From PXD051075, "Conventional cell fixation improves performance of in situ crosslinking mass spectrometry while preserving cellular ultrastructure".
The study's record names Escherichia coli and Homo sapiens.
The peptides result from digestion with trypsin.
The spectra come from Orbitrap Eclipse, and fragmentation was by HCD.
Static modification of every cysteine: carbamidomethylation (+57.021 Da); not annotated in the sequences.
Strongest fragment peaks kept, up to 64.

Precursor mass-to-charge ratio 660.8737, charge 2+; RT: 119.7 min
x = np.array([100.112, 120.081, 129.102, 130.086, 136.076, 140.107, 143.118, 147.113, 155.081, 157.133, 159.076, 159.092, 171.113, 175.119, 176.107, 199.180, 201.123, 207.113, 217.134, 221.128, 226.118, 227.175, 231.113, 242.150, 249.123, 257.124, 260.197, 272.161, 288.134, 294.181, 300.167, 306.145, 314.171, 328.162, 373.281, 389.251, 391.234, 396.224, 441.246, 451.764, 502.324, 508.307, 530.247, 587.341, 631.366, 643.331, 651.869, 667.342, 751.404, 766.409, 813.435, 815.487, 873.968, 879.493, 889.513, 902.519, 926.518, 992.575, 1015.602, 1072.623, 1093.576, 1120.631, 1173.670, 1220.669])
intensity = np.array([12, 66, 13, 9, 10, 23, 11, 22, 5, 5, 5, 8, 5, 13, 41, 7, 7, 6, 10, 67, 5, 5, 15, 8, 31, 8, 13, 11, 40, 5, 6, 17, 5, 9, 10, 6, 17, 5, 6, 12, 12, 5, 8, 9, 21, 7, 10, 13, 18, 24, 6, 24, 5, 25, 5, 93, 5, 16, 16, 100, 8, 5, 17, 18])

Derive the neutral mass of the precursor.
Neutral mass: 1319.733 Da; formula: (m/z − 1.00728) × 2.

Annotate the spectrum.
147.113 = y1 +K, 260.197 = y2 +L, 373.281 = y3 +L, 502.324 = y4 +E, 631.366 = y5 +E, 815.487 = y6 +K(prop), 902.519 = y7 +S, 451.764 = y7²⁺, 1015.602 = y8 +L, 508.307 = y8²⁺, 1072.623 = y9 +G, 1173.670 = y10 +T, 587.341 = y10²⁺, 249.123 = b2 +FT, 306.145 = b3 +G, 129.102 = y1-H2O, 130.086 = y1-NH3, 231.113 = b2-H2O, 288.134 = b3-H2O, 221.128 = a2, 651.869 = parent-H2O²⁺, 143.118 = int. GL-CO, 159.076 = int. TG, 171.113 = int. GL, 199.180 = int. LL-CO, 201.123 = int. LS, 227.175 = int. LL, 272.161 = int. SK(prop), 314.171 = int. K(prop)E, 530.247 = int. SK(prop)EE, 120.081 = F immonium

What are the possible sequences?
FTGLSK(prop)EELLK, high

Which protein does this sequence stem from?
Amino acid transporter heavy chain SLC3A2 (SLC3A2, P08195, Homo sapiens), residues 161 to 171.